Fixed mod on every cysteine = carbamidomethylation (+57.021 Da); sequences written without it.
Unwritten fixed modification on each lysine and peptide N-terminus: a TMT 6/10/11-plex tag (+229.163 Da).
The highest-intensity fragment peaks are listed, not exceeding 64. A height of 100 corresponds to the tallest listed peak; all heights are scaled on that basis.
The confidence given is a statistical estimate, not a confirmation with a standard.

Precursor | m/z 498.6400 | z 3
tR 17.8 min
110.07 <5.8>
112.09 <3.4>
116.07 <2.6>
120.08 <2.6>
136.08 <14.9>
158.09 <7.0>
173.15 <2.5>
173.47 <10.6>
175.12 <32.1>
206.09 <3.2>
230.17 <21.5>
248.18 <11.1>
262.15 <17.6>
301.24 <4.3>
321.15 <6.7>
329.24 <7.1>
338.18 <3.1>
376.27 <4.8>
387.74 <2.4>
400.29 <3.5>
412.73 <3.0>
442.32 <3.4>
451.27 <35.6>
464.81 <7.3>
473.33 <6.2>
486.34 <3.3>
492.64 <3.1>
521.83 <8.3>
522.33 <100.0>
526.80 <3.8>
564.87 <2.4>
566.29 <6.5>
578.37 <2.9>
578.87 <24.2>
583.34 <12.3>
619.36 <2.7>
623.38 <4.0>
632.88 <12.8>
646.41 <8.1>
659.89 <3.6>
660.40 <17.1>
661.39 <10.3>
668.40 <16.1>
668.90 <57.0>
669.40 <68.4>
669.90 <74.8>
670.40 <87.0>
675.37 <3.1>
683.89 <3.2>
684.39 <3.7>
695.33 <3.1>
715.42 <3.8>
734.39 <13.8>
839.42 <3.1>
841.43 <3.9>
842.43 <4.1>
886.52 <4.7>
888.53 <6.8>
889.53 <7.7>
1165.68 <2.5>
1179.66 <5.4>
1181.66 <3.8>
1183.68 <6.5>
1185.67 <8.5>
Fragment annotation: 175.12 is y1 +R | 338.18 is y2 +Y | 451.27 is y3 +I | 566.29 is y4 +D | 695.33 is y5 +E | 526.80 is y6^2+ +K | 1165.68 is y7 +L | 583.34 is y7^2+ | 329.24 is b1 +V | 442.32 is b2 +L | 400.29 is b3^2+ +K | 464.81 is b4^2+ +E | 522.33 is b5^2+ +D | 578.87 is b6^2+ +I | 660.40 is b7^2+ +Y | 158.09 is y1-NH3 | 321.15 is y2-NH3 | 301.24 is a1 | 492.64 is parent-H2O^3+ | 715.42 is internal LKED | 112.09 is imm(R-NH3) | 136.08 is imm(Y) | 230.17 is whole tag
Likeliest peptide: VLKEDIYR
Match probability: 99%
Runners-up: none found
Chemical formula: C63[13C]8H118N14[15N]2O18
Matched intensity: 39%
Backbone bonds with an ion: 7 of 7
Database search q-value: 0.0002
Protein's organism: Chaetomium thermophilum
Measured neutral mass: 1492.898 Da
Stretches of unproven order: none

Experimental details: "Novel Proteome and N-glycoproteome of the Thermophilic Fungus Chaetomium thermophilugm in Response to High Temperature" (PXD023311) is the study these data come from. Taxon: Thermochaetoides thermophila. Peptides were produced with trypsin as the protease. Acquisition details: instrument Q Exactive Plus, fragmentation HCD.